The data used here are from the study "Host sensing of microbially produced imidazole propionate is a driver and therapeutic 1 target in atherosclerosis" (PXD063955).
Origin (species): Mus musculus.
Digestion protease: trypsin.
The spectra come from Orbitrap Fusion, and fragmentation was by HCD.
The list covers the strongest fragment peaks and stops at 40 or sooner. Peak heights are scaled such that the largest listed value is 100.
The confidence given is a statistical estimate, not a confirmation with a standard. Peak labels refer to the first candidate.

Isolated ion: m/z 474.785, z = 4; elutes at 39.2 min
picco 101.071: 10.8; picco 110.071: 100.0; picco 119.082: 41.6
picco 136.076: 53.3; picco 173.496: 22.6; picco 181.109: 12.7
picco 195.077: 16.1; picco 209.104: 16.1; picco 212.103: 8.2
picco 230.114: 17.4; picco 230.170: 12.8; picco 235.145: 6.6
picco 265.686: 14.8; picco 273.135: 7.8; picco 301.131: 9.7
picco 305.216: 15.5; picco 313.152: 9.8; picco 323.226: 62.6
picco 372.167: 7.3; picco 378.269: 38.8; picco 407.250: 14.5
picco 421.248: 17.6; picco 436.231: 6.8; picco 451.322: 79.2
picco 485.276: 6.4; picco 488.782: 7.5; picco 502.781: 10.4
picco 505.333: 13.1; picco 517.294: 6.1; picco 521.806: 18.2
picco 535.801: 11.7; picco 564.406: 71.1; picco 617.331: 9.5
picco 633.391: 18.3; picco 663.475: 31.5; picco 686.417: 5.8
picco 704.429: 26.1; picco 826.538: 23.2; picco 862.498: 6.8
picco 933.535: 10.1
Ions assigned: 451.32 -> y1, 564.41 -> y2, 663.48 -> y3, 826.54 -> y4, 862.50 -> b5, 933.54 -> b6, 535.80 -> b7++, 617.33 -> b8++, 517.29 -> b2-NH3, 378.27 -> a1, 181.11 -> internal-AH-CO, 209.10 -> internal-AH, 212.10 -> internal-QT-H2O, 230.11 -> internal-QT, 273.14 -> internal-HY-CO, 301.13 -> internal-HY, 372.17 -> internal-AHY, 436.23 -> internal-VQAH, 101.07 -> Imm-Q, 110.07 -> Imm-H, 136.08 -> Imm-Y, 305.22 -> intact tag
Call: [+304.2071]-TQTVQAHYVLK[+304.2071]
Probability: 98%
Next best: none found
Elemental formula: C74[13C]14H144N18[15N]4O23
Calculated mass: 1895.1126 Da
Intensity explained: 63%
Cleavages seen: 6 of 10
Precursor neutral mass: 1895.111 Da
Residues the ladder does not order: T1-Q5